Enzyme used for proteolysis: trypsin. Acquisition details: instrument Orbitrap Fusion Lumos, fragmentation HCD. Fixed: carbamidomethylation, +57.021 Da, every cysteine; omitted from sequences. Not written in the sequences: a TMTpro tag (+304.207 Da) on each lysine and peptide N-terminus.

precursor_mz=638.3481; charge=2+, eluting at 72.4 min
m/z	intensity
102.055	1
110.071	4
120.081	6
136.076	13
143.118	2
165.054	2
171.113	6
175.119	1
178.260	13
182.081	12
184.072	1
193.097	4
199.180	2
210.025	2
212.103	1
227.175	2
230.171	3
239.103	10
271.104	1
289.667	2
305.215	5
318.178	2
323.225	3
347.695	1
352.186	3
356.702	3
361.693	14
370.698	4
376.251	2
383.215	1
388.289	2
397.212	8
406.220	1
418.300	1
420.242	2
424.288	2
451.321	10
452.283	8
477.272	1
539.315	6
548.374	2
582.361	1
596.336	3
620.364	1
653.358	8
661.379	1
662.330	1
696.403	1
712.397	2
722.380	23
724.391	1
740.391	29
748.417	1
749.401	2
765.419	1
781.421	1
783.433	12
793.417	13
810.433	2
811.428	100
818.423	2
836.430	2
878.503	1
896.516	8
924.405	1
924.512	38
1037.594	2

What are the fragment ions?
182.081 y1; 239.103 y2; 352.186 y3; 452.283 b1; 539.315 b2; 596.336 b3; 653.358 b4; 740.391 b5; 811.428 b6; 924.512 b7; 1037.594 b8; 722.380 b5-H2O; 793.417 b6-H2O; 424.288 a1; 712.397 a5; 783.433 a6; 896.516 a7; 143.118 int IG-CO; 171.113 int IG; 199.180 int II-CO; 227.175 int II; 120.081 Imm-F; 136.076 Imm-Y; 305.215 whole tag

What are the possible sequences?
#1 FSGGSAIIGY (99%)